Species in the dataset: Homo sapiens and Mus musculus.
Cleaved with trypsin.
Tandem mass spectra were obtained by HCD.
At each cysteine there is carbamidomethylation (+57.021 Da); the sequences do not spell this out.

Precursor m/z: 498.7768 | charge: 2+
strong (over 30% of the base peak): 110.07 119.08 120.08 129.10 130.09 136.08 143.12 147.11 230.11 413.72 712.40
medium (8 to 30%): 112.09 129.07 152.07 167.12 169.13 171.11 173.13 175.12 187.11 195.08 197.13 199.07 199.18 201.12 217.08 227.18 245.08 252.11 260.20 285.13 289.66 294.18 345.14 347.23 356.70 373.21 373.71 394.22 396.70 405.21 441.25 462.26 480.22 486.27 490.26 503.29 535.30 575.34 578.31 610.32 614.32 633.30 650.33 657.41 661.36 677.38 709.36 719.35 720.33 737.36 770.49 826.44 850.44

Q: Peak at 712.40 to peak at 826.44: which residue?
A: The gap amounts to 114.04; the matching residue is asparagine (N) at residue mass 114.04.

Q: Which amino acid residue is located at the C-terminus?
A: Lysine [K].

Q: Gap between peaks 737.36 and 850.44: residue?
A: Observed 113.08, residue mass 113.08, matched to leucine or isoleucine (L/I).

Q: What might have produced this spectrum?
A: {"GLNHLDSLK": "99%"}

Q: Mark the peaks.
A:
y1+ 147.11
y1-H2O+ 129.10
imm. H 110.07
y1-NH3+ 130.09
a2+ 143.12
y6+ 712.40
y7++ 413.72
y7+ 826.44
b7+ 737.36
y5+ 575.34
b6+ 650.33
y3+ 347.23
y4+ 462.26
b2+ 171.11
b7-H2O+ 719.35
prec-NH3++ 490.26
y6++ 356.70
internal-SL-CO 173.13
y7-NH3++ 405.21
b5+ 535.30
internal-NH 252.11
internal-SL 201.12
b8+ 850.44
y2+ 260.20
b7-NH3+ 720.33
internal-NHLD 480.22
b6-NH3+ 633.30

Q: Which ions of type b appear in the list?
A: b2, b5, b6, b7 and b8.

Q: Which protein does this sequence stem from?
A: Hemoglobin subunit beta-1 (Hbb-b1, P02088, Mus musculus), residues 75 to 83; the same sequence is also encoded elsewhere (other genes: 3).

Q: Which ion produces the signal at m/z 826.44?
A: m/z: 826.44 | Ion: y7+ | Description: the last 7 residues (NHLDSLK), charge 1+